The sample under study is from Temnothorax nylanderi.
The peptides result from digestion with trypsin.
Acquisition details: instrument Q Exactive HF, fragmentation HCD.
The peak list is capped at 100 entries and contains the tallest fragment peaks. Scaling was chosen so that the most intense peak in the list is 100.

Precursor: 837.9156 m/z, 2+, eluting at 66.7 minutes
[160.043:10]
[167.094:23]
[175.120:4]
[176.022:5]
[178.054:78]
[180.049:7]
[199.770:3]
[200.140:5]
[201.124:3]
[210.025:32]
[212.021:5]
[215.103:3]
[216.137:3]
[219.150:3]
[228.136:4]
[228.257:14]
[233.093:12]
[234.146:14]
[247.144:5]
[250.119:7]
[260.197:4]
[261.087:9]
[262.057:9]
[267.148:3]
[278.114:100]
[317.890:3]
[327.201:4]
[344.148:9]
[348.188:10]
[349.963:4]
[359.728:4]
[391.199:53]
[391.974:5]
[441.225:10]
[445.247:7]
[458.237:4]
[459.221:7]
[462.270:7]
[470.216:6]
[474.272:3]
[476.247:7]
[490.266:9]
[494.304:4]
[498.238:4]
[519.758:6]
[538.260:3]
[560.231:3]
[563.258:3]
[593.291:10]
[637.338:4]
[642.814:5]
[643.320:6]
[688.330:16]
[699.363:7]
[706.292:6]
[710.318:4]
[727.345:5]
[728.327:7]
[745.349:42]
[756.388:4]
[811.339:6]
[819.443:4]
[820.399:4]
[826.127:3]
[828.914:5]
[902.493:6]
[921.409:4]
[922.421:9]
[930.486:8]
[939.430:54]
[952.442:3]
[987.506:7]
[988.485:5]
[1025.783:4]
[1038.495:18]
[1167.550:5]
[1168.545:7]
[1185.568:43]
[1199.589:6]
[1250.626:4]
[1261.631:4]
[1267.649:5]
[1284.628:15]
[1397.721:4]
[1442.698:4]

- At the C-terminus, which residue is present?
  Lysine, written K.

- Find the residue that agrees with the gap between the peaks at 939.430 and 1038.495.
  The observed gap, 99.065, agrees with the residue mass of valine (V), 99.068.

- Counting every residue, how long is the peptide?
  14 residues.

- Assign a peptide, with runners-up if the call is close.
  YNLVFVH[Carbamidomethyl]GPDQNSK
Match probability: 90%

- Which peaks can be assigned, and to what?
  234.146 (y2), 348.188 (y3), 476.247 (y4), 688.330 (y6), 745.349 (y7), 939.430 (y8), 470.216 (y8++), 1038.495 (y9), 519.758 (y9++), 1185.568 (y10), 593.291 (y10++), 1284.628 (y11), 1397.721 (y12), 699.363 (y12++), 756.388 (y13++), 278.114 (b2), 391.199 (b3), 490.266 (b4), 637.338 (b5), 930.486 (b7), 987.506 (b8), 1199.589 (b10), 216.137 (y2-H2O), 458.237 (y4-H2O), 459.221 (y4-NH3), 727.345 (y7-H2O), 728.327 (y7-NH3), 1167.550 (y10-H2O), 1168.545 (y10-NH3), 261.087 (b2-NH3), 250.119 (a2), 462.270 (a4), 902.493 (a7), 828.914 (precursor-H2O++), 200.140 (internal-NL-CO), 219.150 (internal-VF-CO), 228.136 (internal-NL), 247.144 (internal-VF), 327.201 (internal-NLV), 441.225 (internal-FVH[Carbamidomethyl]), 474.272 (internal-NLVF)

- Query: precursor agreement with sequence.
  The computed m/z is 837.9154; the error is therefore +0.3 ppm.